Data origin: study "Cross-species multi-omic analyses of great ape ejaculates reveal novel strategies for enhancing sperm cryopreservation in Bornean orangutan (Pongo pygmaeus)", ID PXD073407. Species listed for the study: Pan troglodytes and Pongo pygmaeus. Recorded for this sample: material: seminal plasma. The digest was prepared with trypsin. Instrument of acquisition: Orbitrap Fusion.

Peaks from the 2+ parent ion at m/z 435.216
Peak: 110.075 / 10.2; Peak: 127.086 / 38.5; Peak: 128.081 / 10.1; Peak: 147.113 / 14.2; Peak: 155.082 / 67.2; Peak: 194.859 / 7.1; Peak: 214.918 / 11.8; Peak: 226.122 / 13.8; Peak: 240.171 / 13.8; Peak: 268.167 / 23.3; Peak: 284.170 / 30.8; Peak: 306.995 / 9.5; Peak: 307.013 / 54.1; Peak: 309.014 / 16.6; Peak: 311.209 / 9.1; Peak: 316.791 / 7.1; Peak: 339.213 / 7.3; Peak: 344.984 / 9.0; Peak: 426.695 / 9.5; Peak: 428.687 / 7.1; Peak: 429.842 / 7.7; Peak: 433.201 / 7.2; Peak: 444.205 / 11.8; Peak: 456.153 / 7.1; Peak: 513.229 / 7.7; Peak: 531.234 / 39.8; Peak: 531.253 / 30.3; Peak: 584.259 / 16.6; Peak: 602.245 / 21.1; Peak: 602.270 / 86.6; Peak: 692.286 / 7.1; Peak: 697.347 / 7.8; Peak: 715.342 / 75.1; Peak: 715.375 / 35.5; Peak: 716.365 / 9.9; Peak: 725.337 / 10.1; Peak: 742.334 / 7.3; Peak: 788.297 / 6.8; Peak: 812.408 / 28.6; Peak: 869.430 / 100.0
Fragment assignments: y1 +K at 147.113, y2 +H at 284.170, y3 +C[+57.0215] at 444.205, y4 +S at 531.234, y5 +A at 602.270, y6 +L at 715.342, y7 +P at 812.408, b2 +GP at 155.082, b3 +L at 268.167, y4-H2O at 513.229, y5-H2O at 584.259, y6-H2O at 697.347, a2 at 127.086, a3 at 240.171, prec at 869.430
Peptide matches:
#1 GPLASC[+57.0215]HK [firm]
Modifications: carbamidomethylation on C6; Molecular formula: C36H60N12O11S; Monoisotopic mass: 868.4225 Da; Share of listed intensity explained: 63%; Order taken from the database: none